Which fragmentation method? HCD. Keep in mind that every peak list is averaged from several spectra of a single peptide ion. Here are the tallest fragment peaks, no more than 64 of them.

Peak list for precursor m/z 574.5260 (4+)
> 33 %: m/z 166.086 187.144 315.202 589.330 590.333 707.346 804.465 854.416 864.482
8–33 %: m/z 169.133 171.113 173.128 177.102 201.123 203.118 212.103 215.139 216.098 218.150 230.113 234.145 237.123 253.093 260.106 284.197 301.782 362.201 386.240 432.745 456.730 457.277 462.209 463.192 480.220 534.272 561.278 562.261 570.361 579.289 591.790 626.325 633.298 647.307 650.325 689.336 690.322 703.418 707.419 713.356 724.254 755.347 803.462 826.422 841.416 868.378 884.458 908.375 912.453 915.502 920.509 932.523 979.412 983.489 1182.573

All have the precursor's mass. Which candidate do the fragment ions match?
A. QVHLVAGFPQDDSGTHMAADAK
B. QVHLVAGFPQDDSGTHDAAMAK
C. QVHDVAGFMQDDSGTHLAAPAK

C. Matched b and y ions stand at 1 for A, 1 for B and 14 for C.

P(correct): 0.99
Matched peaks: 315.202 is y3; 707.346 is b7; 854.416 is b8; 480.220 is b4; 386.240 is y4; 457.277 is y5; 171.113 is internal VA; 463.192 is b4-NH3; 647.307 is y13-NH3 2+; 570.361 is y6; 579.289 is b5; 218.150 is y2; 690.322 is b7-NH3; 462.209 is b4-H2O; 201.123 is y2-NH3; 707.419 is y7; 253.093 is internal HD; 826.422 is a8; 689.336 is b7-H2O; 591.790 is y12 2+; 562.261 is b5-NH3; 650.325 is b6; 260.106 is internal MQ; 534.272 is y11 2+; 633.298 is b6-NH3; 1182.573 is y12; 561.278 is b5-H2O